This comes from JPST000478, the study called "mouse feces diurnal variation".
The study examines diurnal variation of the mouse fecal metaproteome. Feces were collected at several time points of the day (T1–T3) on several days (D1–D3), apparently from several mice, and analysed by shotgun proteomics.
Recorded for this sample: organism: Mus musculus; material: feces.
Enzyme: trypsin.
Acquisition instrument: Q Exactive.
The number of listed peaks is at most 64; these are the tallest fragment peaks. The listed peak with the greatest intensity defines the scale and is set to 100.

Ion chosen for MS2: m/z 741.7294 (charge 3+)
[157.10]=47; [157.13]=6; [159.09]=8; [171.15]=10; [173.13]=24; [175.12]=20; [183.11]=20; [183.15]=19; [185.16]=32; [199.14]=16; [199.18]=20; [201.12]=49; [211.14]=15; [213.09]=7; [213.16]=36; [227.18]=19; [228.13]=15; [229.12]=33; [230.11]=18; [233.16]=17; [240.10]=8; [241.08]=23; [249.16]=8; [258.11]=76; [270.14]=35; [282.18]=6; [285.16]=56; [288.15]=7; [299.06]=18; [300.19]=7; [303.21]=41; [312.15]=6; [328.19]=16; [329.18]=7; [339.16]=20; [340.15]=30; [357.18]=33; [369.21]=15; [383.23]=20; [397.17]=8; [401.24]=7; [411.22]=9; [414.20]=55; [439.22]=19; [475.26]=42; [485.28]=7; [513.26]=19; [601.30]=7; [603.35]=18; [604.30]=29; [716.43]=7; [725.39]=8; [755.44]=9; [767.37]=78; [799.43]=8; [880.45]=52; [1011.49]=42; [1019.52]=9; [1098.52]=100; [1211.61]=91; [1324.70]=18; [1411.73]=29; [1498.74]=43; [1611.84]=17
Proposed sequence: GVQEVVLSSILSMLYEGDRK (near certain)
Modified residues: none
Calculated mass: 2222.1617 Da
Precursor mass error: +2.1 ppm
Backbone bonds with an ion: 15 of 19
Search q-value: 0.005
Order not fixed by the main ion series: G1-V2, S9-I10, G17-D18, R19-K20
Peaks accounted for: y2+ +RK = 303.21, y4+ +GD = 475.26, y5+ +E = 604.30, y6+ +Y = 767.37, y7+ +L = 880.45, y8+ +M = 1011.49, y9+ +S = 1098.52, y10+ +L = 1211.61, y12+ +SI = 1411.73, y13+ +S = 1498.74, y14+ +L = 1611.84, b2+ +GV = 157.10, b3+ +Q = 285.16, b4+ +E = 414.20, b5+ +V = 513.26, b4-NH3+ = 397.17, VV-CO internal = 171.15, LS-CO internal = 173.13, LS-H2O internal = 183.11, VL-CO internal = 185.16, VV internal = 199.14, IL-CO internal = 199.18, LS internal = 201.12, VL internal = 213.16, IL internal = 227.18, VQ internal = 228.13, EV internal = 229.12, QE-CO internal = 230.11, QE-H2O internal = 240.10, QE internal = 258.11, LSS-H2O internal = 270.14, VLS-H2O internal = 282.18, LSS internal = 288.15, VLS internal = 300.19, EVV internal = 328.19, VQE-H2O internal = 339.16, VQE internal = 357.18, LSSI internal = 401.24